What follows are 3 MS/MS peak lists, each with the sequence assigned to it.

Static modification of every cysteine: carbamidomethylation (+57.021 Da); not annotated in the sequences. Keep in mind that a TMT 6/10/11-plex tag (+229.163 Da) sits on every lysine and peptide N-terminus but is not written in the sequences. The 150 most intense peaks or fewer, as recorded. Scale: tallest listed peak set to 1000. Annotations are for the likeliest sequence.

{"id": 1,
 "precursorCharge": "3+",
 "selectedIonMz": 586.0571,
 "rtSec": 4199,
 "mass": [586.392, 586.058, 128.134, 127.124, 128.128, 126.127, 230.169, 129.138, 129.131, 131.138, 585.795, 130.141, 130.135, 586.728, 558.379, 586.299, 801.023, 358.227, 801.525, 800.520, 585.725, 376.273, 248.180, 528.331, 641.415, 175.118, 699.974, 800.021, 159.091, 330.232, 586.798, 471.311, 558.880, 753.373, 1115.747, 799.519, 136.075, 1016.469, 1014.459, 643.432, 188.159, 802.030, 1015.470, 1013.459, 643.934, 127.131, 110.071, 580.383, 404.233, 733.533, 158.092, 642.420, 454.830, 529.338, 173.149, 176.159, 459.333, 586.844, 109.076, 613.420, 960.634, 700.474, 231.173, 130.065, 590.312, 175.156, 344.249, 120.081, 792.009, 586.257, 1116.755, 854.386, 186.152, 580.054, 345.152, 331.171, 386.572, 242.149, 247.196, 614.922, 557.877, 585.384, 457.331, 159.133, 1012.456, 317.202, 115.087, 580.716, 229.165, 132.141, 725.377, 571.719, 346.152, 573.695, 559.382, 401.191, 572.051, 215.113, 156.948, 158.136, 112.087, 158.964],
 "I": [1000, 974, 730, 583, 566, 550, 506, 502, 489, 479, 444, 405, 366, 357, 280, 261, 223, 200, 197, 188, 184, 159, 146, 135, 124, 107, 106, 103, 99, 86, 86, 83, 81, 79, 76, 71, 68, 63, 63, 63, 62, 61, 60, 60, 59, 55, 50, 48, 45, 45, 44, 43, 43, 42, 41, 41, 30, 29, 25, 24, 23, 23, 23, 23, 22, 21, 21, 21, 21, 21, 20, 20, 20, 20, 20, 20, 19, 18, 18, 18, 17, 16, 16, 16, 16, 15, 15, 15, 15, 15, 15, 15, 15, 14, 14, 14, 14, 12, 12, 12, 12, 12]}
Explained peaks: 126.127 [reporter], 127.124 [reporter], 127.131 [reporter], 128.128 [reporter], 128.134 [reporter], 129.131 [reporter], 129.138 [reporter], 130.135 [reporter], 130.141 [reporter], 131.138 [reporter], 132.141 [reporter isotope], 230.169 [tag ion], 231.173 [tag ion isotope], 330.232 [a1], 358.227 [b1], 376.273 [y1], 459.333 [y4(2+)], 471.311 [b2], 528.331 [b3], 529.338 [b3 isotope], 558.379 [y6(2+)], 558.880 [y6(2+) isotope], 559.382 [y6(2+) 2nd isotope], 580.054 [parent-H2O(3+)], 580.383 [parent-NH3(3+)], 580.716 [parent-NH3(3+) isotope], 586.058 [parent(3+)], 586.392 [parent(3+) isotope], 586.728 [parent(3+) 2nd isotope], 613.420 [a4], 614.922 [y7(2+)], 641.415 [b4], 642.420 [b4 isotope], 643.432 [y8(2+)], 643.934 [y8(2+) isotope], 699.974 [y9(2+)], 700.474 [y9(2+) isotope], 733.533 [y2], 1115.747 [y6], 1116.755 [y6 isotope]
Leading candidate: QLGLPTALKK
Assignment confidence: confident
Runners-up: nothing close

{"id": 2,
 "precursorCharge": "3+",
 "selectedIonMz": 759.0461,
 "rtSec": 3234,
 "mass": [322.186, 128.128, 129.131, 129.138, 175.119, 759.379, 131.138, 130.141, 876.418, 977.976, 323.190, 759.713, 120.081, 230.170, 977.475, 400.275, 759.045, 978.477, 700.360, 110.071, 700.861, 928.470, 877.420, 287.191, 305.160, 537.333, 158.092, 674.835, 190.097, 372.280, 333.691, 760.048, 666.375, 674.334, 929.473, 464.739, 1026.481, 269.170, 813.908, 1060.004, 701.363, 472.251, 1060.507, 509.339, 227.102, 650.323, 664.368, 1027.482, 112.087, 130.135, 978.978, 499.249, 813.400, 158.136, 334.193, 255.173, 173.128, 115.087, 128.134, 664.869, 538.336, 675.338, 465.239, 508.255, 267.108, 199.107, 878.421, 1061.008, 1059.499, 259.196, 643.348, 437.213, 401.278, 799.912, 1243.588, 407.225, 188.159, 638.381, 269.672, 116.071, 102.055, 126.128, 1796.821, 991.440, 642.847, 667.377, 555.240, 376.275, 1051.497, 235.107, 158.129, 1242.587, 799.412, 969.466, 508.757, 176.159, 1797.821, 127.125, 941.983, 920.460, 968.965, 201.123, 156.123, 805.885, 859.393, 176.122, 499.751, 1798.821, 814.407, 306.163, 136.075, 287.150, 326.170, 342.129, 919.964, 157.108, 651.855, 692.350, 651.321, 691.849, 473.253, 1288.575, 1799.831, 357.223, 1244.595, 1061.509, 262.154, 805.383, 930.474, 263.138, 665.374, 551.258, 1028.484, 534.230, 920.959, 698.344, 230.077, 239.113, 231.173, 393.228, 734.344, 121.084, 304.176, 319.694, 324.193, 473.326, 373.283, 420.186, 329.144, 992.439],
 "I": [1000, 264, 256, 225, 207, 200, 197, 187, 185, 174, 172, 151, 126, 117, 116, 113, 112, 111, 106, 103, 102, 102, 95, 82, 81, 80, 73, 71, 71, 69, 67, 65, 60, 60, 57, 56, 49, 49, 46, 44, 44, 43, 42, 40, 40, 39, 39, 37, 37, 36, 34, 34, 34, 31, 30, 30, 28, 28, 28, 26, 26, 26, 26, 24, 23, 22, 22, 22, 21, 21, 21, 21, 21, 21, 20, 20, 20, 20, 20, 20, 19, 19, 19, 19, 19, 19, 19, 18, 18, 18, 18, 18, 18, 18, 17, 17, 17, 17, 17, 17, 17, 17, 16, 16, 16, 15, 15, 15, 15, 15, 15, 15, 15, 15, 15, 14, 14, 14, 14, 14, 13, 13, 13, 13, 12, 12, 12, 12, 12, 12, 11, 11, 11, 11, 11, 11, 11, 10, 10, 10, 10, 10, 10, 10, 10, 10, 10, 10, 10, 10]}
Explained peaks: 102.055 [immonium E], 110.071 [immonium H], 112.087 [immonium R-NH3], 120.081 [immonium F], 121.084 [immonium F isotope], 126.128 [reporter], 127.125 [reporter], 128.128 [reporter], 128.134 [reporter], 129.131 [reporter], 129.138 [reporter], 130.135 [reporter], 130.141 [reporter], 131.138 [reporter], 157.108 [y1-H2O], 158.092 [y1-NH3], 173.128 [internal-SL-CO], 175.119 [y1], 176.122 [y1 isotope], 199.107 [internal-PE-CO], 201.123 [internal-SL], 227.102 [internal-PE], 230.077 [internal-ND], 230.170 [tag ion], 231.173 [tag ion isotope], 239.113 [internal-HE-CO], 259.196 [a1], 267.108 [internal-HE], 269.170 [b3(2+)], 269.672 [b3(2+) isotope], 287.191 [b1], 304.176 [y2-H2O], 305.160 [y2-NH3], 306.163 [y2-NH3 isotope], 322.186 [y2], 323.190 [y2 isotope], 324.193 [y2 2nd isotope], 326.170 [internal-PEV], 329.144 [internal-VND], 333.691 [b4(2+)], 334.193 [b4(2+) isotope], 342.129 [internal-DPE], 357.223 [internal-SLR], 372.280 [a2], 373.283 [a2 isotope], 400.275 [b2], 401.278 [b2 isotope], 407.225 [b5(2+)], 420.186 [y3-NH3], 437.213 [y3], 464.739 [b6(2+)], 465.239 [b6(2+) isotope], 472.251 [internal-DSLR], 473.253 [internal-DSLR isotope], 499.249 [b7-H2O(2+)], 499.751 [b7-H2O(2+) isotope], 508.255 [b7(2+)], 508.757 [b7(2+) isotope], 509.339 [a3], 534.230 [y4-NH3], 537.333 [b3], 538.336 [b3 isotope], 551.258 [y4], 555.240 [internal-PEVND], 638.381 [a4], 642.847 [b9(2+)], 643.348 [b9(2+) isotope], 650.323 [y5], 651.321 [y5 isotope], 666.375 [b4], 667.377 [b4 isotope], 674.334 [y11(2+)], 674.835 [y11(2+) isotope], 675.338 [y11(2+) 2nd isotope], 691.849 [b10-NH3(2+)], 692.350 [b10-NH3(2+) isotope], 700.360 [b10(2+)], 700.861 [b10(2+) isotope], 701.363 [b10(2+) 2nd isotope], 759.045 [parent(3+)], 759.379 [parent(3+) isotope], 759.713 [parent(3+) 2nd isotope], 760.048 [parent(3+) 3rd isotope], 805.383 [y13(2+)], 805.885 [y13(2+) isotope], 813.400 [b12(2+)], 813.908 [b12(2+) isotope], 814.407 [b12(2+) 2nd isotope], 859.393 [y7-NH3], 876.418 [y7], 877.420 [y7 isotope], 878.421 [y7 2nd isotope], 919.964 [b14(2+)], 920.460 [b14(2+) isotope], 920.959 [b14(2+) 2nd isotope], 928.470 [b6], 929.473 [b6 isotope], 930.474 [b6 2nd isotope], 968.965 [b15-NH3(2+)], 969.466 [b15-NH3(2+) isotope], 977.475 [b15(2+)], 977.976 [b15(2+) isotope], 978.477 [b15(2+) 2nd isotope], 978.978 [b15(2+) 3rd isotope], 991.440 [y8], 992.439 [y8 isotope]
Leading candidate: GLHEFDSLRDPEVNDFR
Assignment confidence: confident
Runners-up: nothing close

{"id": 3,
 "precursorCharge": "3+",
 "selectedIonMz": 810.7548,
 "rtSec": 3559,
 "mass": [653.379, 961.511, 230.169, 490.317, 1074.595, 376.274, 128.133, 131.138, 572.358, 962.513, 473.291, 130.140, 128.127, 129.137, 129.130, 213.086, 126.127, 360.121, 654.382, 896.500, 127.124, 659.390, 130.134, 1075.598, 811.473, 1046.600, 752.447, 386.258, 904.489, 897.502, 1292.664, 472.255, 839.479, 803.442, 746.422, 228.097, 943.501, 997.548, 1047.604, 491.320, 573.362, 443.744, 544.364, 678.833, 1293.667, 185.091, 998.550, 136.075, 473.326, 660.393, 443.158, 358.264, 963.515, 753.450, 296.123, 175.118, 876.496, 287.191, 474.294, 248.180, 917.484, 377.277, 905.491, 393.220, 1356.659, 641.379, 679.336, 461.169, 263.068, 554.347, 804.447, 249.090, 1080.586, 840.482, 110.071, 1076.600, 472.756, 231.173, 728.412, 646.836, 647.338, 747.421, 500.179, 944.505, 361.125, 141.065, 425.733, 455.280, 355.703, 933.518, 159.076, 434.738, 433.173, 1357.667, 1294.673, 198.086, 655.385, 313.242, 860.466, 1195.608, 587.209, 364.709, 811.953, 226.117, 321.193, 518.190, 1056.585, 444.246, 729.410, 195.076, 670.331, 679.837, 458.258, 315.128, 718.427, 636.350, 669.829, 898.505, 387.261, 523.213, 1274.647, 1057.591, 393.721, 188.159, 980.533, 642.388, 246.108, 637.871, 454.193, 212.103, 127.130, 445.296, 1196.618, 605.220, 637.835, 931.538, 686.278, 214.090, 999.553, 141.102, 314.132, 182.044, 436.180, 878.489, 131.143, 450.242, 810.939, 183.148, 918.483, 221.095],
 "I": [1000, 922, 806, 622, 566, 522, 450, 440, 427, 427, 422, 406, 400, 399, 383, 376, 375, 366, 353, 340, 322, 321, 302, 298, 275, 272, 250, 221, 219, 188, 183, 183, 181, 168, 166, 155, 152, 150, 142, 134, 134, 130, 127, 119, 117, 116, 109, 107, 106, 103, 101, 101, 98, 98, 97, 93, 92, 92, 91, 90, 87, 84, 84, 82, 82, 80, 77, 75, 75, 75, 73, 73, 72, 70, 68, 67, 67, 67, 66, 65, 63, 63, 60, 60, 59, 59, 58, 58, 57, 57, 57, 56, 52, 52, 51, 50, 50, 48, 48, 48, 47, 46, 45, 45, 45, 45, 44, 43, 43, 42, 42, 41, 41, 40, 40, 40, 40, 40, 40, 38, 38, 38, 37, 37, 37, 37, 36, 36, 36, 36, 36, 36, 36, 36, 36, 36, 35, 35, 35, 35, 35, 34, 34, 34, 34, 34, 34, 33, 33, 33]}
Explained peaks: 126.127 [reporter], 127.124 [reporter], 127.130 [reporter], 128.127 [reporter], 128.133 [reporter], 129.130 [reporter], 129.137 [reporter], 130.134 [reporter], 130.140 [reporter], 131.138 [reporter], 131.143 [reporter], 136.075 [immonium Y], 141.065 [internal-GT-H2O], 159.076 [internal-GT], 185.091 [internal-PD-CO], 213.086 [internal-PD], 214.090 [internal-PD isotope], 221.095 [internal-M[Oxidation]T-CO], 228.097 [internal-SGT-H2O], 230.169 [tag ion], 231.173 [tag ion isotope], 246.108 [internal-SGT], 249.090 [internal-M[Oxidation]T], 263.068 [internal-DM[Oxidation]], 287.191 [b1], 358.264 [a2], 360.121 [internal-PDM[Oxidation]], 361.125 [internal-PDM[Oxidation] isotope], 376.274 [y1], 377.277 [y1 isotope], 386.258 [b2], 387.261 [b2 isotope], 445.296 [a3], 455.280 [b3-H2O], 461.169 [internal-PDM[Oxidation]T], 473.291 [b3], 474.294 [b3 isotope], 490.317 [y2], 491.320 [y2 isotope], 518.190 [internal-PDM[Oxidation]TG], 544.364 [a4], 554.347 [b4-H2O], 572.358 [b4], 573.362 [b4 isotope], 605.220 [internal-PDM[Oxidation]TGS], 636.350 [y3-NH3], 641.379 [b5-H2O], 642.388 [b5-H2O isotope], 646.836 [y10-CH4SO(2+)], 647.338 [y10-CH4SO(2+) isotope], 653.379 [y3], 654.382 [y3 isotope], 655.385 [y3 2nd isotope], 659.390 [b5], 660.393 [b5 isotope], 669.829 [y10-H2O(2+)], 670.331 [y10-H2O(2+) isotope], 678.833 [y10(2+)], 679.336 [y10(2+) isotope], 679.837 [y10(2+) 2nd isotope], 718.427 [a6], 728.412 [b6-H2O], 729.410 [b6-H2O isotope], 746.422 [b6], 747.421 [b6 isotope], 752.447 [y4], 753.450 [y4 isotope], 803.442 [b7], 804.447 [b7 isotope], 839.479 [y5], 840.482 [y5 isotope], 876.496 [a8], 878.489 [y6-H2O], 896.500 [y6], 897.502 [y6 isotope], 898.505 [y6 2nd isotope], 904.489 [b8], 905.491 [b8 isotope], 933.518 [a9], 943.501 [b9-H2O], 944.505 [b9-H2O isotope], 961.511 [b9], 962.513 [b9 isotope], 963.515 [b9 2nd isotope], 997.548 [y7], 998.550 [y7 isotope], 999.553 [y7 2nd isotope], 1046.600 [a10], 1047.604 [a10 isotope], 1056.585 [b10-H2O], 1057.591 [b10-H2O isotope], 1074.595 [b10], 1075.598 [b10 isotope], 1076.600 [b10 2nd isotope], 1080.586 [y8-CH4SO], 1195.608 [y9-CH4SO], 1196.618 [y9-CH4SO isotope], 1292.664 [y10-CH4SO], 1293.667 [y10-CH4SO isotope], 1294.673 [y10-CH4SO 2nd isotope], 1356.659 [y10], 1357.667 [y10 isotope]
Leading candidate: GVSVSSGTGLPDM[Oxidation]TGSVYNK
Assignment confidence: confident
Runners-up: nothing close

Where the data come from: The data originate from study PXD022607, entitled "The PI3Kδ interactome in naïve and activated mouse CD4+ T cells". The sample was sourced from Mus musculus. Affinity purification of biotin-tagged PI3K p110δ from primary mouse CD4+ T cells, compared with control purifications from BirA-only mice, identifies the p110δ interactome. Purifications from unstimulated and TCR-stimulated cells were compared, and the interactome of naïve CD4+ T cells was compared with that of IL-2-expanded T cell blasts. Three independent experiments were TMT10plex-labelled and pooled. Sample conditions: material: CD4+ T cell blasts; extract: streptavidin affinity purification; mixed: p110δ-AviTag vs control pull-down, unstimulated vs TCR-stimulated. The peptides come from proteins digested with trypsin. Spectra from Q Exactive Plus, fragmentation method HCD.